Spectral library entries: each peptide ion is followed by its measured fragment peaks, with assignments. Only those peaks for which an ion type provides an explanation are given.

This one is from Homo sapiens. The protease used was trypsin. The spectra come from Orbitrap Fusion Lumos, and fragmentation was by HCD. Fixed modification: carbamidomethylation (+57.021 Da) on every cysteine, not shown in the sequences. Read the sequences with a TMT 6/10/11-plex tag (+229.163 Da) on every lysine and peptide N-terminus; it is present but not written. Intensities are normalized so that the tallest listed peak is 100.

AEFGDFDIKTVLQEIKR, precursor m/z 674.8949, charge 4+
120.080 = 17 "immonium F",
175.118 = 17 "y(1)",
230.169 = 36 "intact tag",
273.211 = 5 "a(1)",
301.206 = 9 "b(1)",
323.234 = 13 "y(3)(2+)",
430.250 = 15 "b(2)",
515.349 = 6 "y(2)-NH3",
562.706 = 100 "y(10)(3+)",
577.321 = 6 "b(3)",
601.049 = 4 "y(11)(3+)",
608.383 = 8 "y(8)(2+)",
650.071 = 68 "y(12)(3+)",
670.393 = 9 "precursor-H2O(4+)",
670.644 = 18 "precursor-NH3(4+)",
741.405 = 11 "b(9)(2+)",
749.367 = 53 "b(5)",
757.478 = 9 "y(4)-NH3",
782.925 = 6 "b(10)-H2O(2+)",
787.013 = 5 "y(9)(2+)",
791.930 = 7 "b(10)(2+)",
792.430 = 8 "b(10)(2+)+i",
799.461 = 8 "y(16)(3+)",
799.790 = 16 "y(16)(3+)+i",
843.547 = 4 "y(10)(2+)",
885.538 = 7 "y(5)-NH3",
998.614 = 4 "y(6)-NH3",
1011.461 = 54 "b(7)",
1015.650 = 7 "y(6)",
1026.556 = 9 "b(14)(2+)",
1060.619 = 7 "y(14)(2+)",
1134.148 = 5 "y(15)(2+)"
Confidence: high, 99%